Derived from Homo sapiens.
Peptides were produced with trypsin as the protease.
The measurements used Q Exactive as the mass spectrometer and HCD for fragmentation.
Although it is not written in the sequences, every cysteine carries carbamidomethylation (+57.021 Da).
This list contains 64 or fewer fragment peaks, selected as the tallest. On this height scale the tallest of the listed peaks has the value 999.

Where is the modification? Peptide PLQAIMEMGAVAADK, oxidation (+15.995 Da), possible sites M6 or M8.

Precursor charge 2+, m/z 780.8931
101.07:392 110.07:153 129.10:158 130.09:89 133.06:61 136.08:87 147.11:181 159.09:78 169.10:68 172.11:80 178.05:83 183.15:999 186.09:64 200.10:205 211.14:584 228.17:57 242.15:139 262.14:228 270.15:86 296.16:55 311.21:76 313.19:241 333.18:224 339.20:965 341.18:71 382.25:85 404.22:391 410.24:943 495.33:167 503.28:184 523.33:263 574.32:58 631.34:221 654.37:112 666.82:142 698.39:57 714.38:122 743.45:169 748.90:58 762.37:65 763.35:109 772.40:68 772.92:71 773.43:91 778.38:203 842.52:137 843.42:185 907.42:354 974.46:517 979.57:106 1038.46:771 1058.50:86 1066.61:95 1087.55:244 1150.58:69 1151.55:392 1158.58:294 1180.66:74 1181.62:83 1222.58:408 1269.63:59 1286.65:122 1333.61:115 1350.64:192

The residue carrying it is M8: PLQAIMEM(ox)GAVAADK. The evidence from b6 at 654.37, y8 at 778.38 and y9 at 907.42 fits M8 and not M6.

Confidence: 99%
Ions assigned: 101.07 (immonium Q); 129.10 (y1-H2O); 130.09 (y1-NH3); 147.11 (y1); 172.11 (internal QA-CO); 183.15 (a2); 200.10 (internal QA); 211.14 (b2); 242.15 (internal LQ); 262.14 (y2); 311.21 (a3); 313.19 (internal LQA); 333.18 (y3); 339.20 (b3); 382.25 (a4); 404.22 (y4); 410.24 (b4); 495.33 (a5); 503.28 (y5); 523.33 (b5); 574.32 (y6); 631.34 (y7); 654.37 (b6); 666.82 (y13-H2O++); 714.38 (y8-CH4SO); 748.90 (parent-CH4SO++); 778.38 (y8); 843.42 (y9-CH4SO); 907.42 (y9); 974.46 (y10-CH4SO); 1038.46 (y10); 1058.50 (b10); 1087.55 (y11-CH4SO); 1151.55 (y11); 1158.58 (y12-CH4SO); 1222.58 (y12); 1286.65 (y13-CH4SO); 1333.61 (y13-NH3); 1350.64 (y13)